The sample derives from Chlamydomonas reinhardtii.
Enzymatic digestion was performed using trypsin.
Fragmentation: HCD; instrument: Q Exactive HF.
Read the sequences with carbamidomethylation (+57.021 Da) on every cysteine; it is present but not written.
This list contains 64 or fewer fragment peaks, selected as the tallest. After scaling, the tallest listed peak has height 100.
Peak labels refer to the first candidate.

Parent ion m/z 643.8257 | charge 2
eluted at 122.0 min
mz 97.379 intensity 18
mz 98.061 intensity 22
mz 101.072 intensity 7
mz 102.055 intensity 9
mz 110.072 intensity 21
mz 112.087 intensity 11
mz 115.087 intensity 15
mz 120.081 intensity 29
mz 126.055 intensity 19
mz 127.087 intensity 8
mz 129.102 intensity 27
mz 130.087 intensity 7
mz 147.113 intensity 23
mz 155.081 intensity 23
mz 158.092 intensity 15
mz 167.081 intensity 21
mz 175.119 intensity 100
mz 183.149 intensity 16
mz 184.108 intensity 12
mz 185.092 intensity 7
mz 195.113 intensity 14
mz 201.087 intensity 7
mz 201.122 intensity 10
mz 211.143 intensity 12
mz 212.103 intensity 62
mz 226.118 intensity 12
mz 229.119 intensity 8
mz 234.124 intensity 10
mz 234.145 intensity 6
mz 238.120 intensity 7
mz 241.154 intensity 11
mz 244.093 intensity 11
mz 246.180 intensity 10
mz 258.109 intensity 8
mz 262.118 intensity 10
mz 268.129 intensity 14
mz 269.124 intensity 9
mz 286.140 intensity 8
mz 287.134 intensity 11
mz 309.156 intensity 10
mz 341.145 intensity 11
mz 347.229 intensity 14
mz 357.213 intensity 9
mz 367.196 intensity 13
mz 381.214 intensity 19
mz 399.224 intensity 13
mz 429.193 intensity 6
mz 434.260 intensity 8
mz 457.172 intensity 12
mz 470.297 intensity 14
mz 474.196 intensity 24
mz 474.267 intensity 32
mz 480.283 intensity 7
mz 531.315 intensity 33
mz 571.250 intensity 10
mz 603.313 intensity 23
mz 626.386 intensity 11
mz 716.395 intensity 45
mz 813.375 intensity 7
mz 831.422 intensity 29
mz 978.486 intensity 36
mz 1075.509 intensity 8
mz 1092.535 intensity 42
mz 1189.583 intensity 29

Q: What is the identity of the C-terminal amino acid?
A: R, arginine.

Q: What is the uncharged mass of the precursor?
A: 1285.637 Da, found by subtracting 1.00728 from the m/z and multiplying the difference by 2.

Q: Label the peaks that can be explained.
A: 175.119 is y(1) +R, 474.267 is y(4) +AVE, 603.313 is y(5) +E, 716.395 is y(6) +I, 831.422 is y(7) +D, 978.486 is y(8) +F, 1092.535 is y(9) +N, 1189.583 is y(10) +P, 195.113 is b(2) +PP, 309.156 is b(3) +N, 571.250 is b(5) +FD, 813.375 is b(7) +IE, 158.092 is y(1)-NH3, 287.134 is y(2)-NH3, 1075.509 is y(9)-NH3, 474.196 is PNFD internal, 102.055 is Imm-E, 112.087 is Imm-R-NH3, 120.081 is Imm-F

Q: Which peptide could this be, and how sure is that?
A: PPNFDIEAVER
Est. probability: 99%
Also possible: nothing close

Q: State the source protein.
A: Dynein axonemal heavy chain 7 (CHLRE_02g141606v5, A0A2K3E486), residues 3888 to 3898 (shared; other genes: 1).

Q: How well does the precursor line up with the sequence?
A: Error +5.1 ppm vs. calculated m/z 643.8224.